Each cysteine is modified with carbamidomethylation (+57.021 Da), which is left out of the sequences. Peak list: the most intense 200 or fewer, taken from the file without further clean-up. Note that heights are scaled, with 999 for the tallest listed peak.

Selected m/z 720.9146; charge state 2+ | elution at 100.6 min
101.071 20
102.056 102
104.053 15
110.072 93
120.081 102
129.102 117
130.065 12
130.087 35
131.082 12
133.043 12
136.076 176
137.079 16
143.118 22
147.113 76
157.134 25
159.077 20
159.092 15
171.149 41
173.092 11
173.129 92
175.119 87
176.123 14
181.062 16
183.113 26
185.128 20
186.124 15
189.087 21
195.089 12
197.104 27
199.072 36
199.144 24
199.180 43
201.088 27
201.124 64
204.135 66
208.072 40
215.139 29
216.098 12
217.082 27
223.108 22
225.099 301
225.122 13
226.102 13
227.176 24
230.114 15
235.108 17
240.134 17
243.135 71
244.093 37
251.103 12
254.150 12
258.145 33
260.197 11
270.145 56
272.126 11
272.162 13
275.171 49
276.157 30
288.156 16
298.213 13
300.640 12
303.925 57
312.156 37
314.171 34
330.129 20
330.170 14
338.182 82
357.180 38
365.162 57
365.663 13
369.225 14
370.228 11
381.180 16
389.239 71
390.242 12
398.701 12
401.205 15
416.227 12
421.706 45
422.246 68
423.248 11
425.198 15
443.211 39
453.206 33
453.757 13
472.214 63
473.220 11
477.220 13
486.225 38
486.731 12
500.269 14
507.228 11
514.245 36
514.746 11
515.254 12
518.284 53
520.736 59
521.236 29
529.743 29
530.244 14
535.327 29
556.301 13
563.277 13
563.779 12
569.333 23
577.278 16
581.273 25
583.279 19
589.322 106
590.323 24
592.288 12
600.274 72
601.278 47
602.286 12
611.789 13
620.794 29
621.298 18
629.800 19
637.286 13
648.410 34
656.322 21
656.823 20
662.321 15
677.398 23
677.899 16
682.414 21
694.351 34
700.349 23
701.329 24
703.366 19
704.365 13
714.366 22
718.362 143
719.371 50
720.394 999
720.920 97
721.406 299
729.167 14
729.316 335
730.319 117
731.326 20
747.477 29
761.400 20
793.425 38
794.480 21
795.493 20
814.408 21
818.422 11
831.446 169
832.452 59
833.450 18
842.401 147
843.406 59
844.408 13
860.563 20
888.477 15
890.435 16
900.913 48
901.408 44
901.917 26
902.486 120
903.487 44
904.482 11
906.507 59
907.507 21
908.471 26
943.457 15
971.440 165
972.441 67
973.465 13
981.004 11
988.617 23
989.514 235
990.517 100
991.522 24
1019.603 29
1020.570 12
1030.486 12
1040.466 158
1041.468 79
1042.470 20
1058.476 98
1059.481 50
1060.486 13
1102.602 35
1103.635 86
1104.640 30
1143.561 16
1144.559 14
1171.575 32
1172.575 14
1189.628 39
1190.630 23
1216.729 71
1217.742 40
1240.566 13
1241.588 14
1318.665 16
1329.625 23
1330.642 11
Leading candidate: SHIDQLVLIFAGK
Confidence: 99%
Modifications: none | Elemental formula: C67H109N17O18 | Theoretical neutral mass: 1439.8136 Da | Precursor error: +0.7 ppm | Intensity explained: 21% | Cleavages seen: 12 of 12 | Species: Mus musculus | Neutral mass: 1439.815 Da | Order not fixed by the main ion series: none
Interpreted peaks: 147.113 y(1); 204.135 y(2); 275.171 y(3); 422.246 y(4); 535.327 y(5); 648.410 y(6); 747.477 y(7); 860.563 y(8); 988.617 y(9); 1103.635 y(10); 1216.729 y(11); 677.398 y(12)^2; 225.099 b(2); 338.182 b(3); 453.206 b(4); 581.273 b(5); 694.351 b(6); 793.425 b(7); 906.507 b(8); 453.757 b(8)^2; 1019.603 b(9); 129.102 y(1)-H2O; 130.087 y(1)-NH3; 186.124 y(2)-H2O; 258.145 y(3)-NH3; 197.104 a(2); 720.920 precursor^2; 357.180 internal IDQ; 101.071 immonium Q; 110.072 immonium H; 120.081 immonium F; 226.102 b(2)+i; 423.248 y(4)+i; 677.899 y(12)^2+i; 907.507 b(8)+i; 1104.640 y(10)+i; 1217.742 y(11)+i

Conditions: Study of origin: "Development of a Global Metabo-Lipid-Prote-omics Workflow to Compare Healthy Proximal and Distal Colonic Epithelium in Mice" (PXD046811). The sample derives from Mus musculus. Recorded for this sample: genotype: wild type; health: healthy. Enzyme used for proteolysis: trypsin. Instrument = Q Exactive HF-X; fragmentation = HCD.